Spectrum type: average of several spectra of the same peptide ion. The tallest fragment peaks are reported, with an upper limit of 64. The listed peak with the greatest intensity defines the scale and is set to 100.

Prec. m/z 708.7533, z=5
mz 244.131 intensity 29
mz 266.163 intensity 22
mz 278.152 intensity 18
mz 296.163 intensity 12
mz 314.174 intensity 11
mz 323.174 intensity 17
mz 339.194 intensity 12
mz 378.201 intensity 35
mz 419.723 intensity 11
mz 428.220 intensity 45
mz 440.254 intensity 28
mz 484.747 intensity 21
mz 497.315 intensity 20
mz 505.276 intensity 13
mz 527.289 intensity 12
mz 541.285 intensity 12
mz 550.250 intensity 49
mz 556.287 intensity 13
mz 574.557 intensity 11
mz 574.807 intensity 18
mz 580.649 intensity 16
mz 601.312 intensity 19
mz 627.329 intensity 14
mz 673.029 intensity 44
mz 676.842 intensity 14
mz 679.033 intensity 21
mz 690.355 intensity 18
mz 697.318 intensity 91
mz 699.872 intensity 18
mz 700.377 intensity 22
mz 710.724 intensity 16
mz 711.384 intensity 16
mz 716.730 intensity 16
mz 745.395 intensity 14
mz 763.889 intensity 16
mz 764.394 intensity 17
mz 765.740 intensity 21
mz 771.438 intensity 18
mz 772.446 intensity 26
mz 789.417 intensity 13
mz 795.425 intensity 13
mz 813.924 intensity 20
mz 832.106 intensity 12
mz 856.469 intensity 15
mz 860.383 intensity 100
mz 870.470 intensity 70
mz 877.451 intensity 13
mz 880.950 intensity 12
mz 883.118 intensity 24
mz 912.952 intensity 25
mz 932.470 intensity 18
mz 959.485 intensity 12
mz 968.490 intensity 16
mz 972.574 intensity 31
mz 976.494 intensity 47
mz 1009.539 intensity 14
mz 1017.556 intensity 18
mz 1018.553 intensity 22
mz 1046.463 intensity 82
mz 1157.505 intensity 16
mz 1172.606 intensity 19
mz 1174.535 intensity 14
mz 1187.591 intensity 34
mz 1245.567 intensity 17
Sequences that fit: {"HKVGTATTGDIATVHHLPPTLM[Oxidation]AQWYFGDSGSK": 0.99}
Monoisotopic mass: 3538.7303 Da | Intensity explained: 50% | Bonds covered: 16 of 32 | Order taken from the database: H1-K2, V3-D10, A12-T13, V14-H15, P18-T20, G28-D29, S30-K33
Annotated peaks: 860.383 y(8) | 697.318 y(7) | 1046.463 y(9) | 870.470 b(17)(2+) | 550.250 y(6) | 378.201 y(4) | 266.163 b(2) | 765.740 b(22)(3+) | 484.747 b(10)(2+) | 679.033 b(20)(3+) | 813.924 b(16)(2+) | 278.152 int(PPT-H2O) | 1245.567 y(11) | 580.649 b(17)(3+) | 1157.505 y(10)-NH3 | 716.730 b(21)(3+) | 968.490 b(10) | 745.395 b(15)(2+) | 627.329 b(13)(2+) | 1009.539 b(20)-NH3(2+) | 1174.535 y(10) | 556.287 int(PPTLM[Oxidation]) | 789.417 b(23)(3+) | 339.194 b(7)-H2O(2+) | 832.106 b(24)(3+) | 296.163 int(PPT) | 541.285 b(11)(2+)

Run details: organism=Escherichia coli. For these spectra the fragmentation method was HCD.